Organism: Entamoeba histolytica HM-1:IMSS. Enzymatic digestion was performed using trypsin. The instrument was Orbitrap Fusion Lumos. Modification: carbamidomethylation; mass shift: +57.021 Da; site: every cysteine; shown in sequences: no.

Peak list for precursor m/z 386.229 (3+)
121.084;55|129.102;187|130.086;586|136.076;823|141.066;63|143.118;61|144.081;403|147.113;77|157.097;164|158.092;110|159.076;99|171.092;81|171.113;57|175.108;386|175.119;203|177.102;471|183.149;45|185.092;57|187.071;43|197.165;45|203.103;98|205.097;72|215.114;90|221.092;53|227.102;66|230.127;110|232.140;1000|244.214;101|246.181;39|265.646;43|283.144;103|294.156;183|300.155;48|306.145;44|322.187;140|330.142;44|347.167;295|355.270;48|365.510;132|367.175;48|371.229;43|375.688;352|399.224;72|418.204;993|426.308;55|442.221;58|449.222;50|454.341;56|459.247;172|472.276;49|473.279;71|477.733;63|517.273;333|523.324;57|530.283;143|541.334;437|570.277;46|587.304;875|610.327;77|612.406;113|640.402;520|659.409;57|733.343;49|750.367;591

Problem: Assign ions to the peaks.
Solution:
175.119  y(1)+ +R
232.140  y(2)+ +G
347.167  y(3)+ +D
418.204  y(4)+ +A
517.273  y(5)+ +V
355.270  b(3)+ +KLI
426.308  b(4)+ +A
541.334  b(5)+ +D
640.402  b(6)+ +V
158.092  y(1)-NH3+
215.114  y(2)-NH3+
330.142  y(3)-NH3+
523.324  b(5)-H2O+
612.406  a(6)+
300.155  int. IAD
399.224  int. IADV

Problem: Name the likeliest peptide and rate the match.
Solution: KLIADVVADGR (high, 99%)
Looks chimeric with: TTGFYGAHFR (3+), giving b(2)+ 203.103, y(2)+ 322.187, y(3)+ 459.247, y(4)+ 530.283, y(5)+ 587.304, y(6)+ 750.367